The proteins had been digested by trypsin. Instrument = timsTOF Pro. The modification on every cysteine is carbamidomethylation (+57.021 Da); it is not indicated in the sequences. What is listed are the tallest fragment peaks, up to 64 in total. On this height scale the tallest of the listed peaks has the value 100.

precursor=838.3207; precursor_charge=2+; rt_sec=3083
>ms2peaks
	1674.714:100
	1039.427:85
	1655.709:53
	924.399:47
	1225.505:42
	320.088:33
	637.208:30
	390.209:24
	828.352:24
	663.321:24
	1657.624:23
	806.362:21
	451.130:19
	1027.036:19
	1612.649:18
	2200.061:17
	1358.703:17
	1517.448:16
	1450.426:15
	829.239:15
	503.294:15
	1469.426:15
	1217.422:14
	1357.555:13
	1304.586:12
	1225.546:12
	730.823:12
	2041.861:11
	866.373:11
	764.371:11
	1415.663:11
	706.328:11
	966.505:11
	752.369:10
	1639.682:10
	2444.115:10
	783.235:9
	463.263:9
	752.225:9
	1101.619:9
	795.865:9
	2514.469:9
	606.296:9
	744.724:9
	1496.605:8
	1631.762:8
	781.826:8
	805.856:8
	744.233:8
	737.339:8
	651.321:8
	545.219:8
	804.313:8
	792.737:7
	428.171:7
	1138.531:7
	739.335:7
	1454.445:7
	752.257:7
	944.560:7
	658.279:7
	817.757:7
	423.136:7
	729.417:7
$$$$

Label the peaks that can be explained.
y9 at 1039.427, y8 at 924.399, y10 at 1225.505, b3 at 320.088, b5 at 637.208, y4 at 390.209, y6 at 663.321, b4 at 451.130, y5 at 503.294, y7 at 764.371, y13-CH4SO at 1496.605, a4 at 423.136

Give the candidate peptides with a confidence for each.
* DGM(ox)MWDCTCIGSAR | very likely, 85%
* DGMM(ox)WDCTCIGSAR | long shot, 10%

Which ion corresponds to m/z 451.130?
The m/z 451.130 peak is b4, meaning the first 4 residues (DGMM), charge 1+.